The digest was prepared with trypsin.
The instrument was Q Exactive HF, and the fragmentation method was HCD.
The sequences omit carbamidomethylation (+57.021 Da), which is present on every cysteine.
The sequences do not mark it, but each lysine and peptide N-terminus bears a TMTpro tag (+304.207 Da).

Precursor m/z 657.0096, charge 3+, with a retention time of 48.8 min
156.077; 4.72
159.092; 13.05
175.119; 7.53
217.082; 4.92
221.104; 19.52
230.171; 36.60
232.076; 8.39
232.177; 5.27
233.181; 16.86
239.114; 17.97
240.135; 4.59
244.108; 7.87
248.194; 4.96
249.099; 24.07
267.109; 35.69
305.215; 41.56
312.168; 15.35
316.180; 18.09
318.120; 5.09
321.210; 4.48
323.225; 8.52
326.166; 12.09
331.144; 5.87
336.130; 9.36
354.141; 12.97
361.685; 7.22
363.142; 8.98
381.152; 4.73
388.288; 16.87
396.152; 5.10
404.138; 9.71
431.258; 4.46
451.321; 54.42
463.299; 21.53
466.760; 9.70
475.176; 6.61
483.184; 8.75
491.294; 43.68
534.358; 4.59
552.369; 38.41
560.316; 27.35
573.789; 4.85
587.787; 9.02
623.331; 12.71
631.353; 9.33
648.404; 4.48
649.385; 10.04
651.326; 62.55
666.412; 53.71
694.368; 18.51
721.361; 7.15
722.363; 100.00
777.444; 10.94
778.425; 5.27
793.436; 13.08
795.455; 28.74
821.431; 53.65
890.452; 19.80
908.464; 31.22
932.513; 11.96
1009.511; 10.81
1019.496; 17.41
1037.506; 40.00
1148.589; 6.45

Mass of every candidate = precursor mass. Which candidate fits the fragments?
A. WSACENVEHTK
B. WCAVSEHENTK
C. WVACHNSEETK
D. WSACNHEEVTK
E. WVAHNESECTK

B = WCAVSEHENTK. Count the b and y ions that match: 3 for A, 14 for B, 5 for C, 3 for D and 3 for E.

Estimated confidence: confident
Marked peaks: {"Imm-W": 159.092, "int SE": 217.082, "int CA": 232.076, "int EH-CO": 239.114, "int EH-H2O": 249.099, "int EH": 267.109, "tag ion": 305.215, "int CAV": 331.144, "int SEH-H2O": 336.130, "int SEH": 354.141, "int HEN-H2O": 363.142, "int HEN": 381.152, "int EHE": 396.152, "y1": 451.321, "a1": 463.299, "y5 2+": 466.760, "int SEHE": 483.184, "b1": 491.294, "y2-H2O": 534.358, "y2": 552.369, "b7 2+": 587.787, "a2": 623.331, "y3-H2O": 648.404, "y3-NH3": 649.385, "b2": 651.326, "y3": 666.412, "a3": 694.368, "b3": 722.363, "y4-H2O": 777.444, "y4-NH3": 778.425, "a4": 793.436, "y4": 795.455, "b4": 821.431, "b5-H2O": 890.452, "b5": 908.464, "y5": 932.513, "a6": 1009.511, "b6-H2O": 1019.496, "b6": 1037.506, "y7": 1148.589}